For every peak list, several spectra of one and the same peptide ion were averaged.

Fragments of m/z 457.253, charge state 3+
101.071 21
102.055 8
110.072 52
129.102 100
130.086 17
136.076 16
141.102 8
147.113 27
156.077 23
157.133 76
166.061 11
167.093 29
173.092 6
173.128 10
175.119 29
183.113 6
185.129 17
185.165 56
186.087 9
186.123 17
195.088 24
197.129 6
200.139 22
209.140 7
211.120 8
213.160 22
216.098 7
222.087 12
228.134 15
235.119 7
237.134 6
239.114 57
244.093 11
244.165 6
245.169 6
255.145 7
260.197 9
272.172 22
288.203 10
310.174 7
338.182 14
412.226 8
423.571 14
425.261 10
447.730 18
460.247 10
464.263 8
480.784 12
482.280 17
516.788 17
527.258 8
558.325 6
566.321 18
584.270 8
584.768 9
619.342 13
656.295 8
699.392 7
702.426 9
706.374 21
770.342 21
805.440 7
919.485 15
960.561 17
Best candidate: THVINVSHH(cam)LR [0.60] or THVINVSH(cam)HLR [0.40]
Fragment ions, taking the likeliest candidate: 175.12 y1; 288.20 y2; 482.28 y3; 619.34 y4; 310.17 y4(2+); 706.37 y5; 805.44 y6; 919.49 y7; 460.25 y7(2+); 516.79 y8(2+); 566.32 y9(2+); 423.57 y10(3+); 239.11 b2; 338.18 b3; 211.12 a2; 464.26 int HVIN; 110.07 imm(H)

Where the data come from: Sample: Escherichia coli. Fragmented by HCD.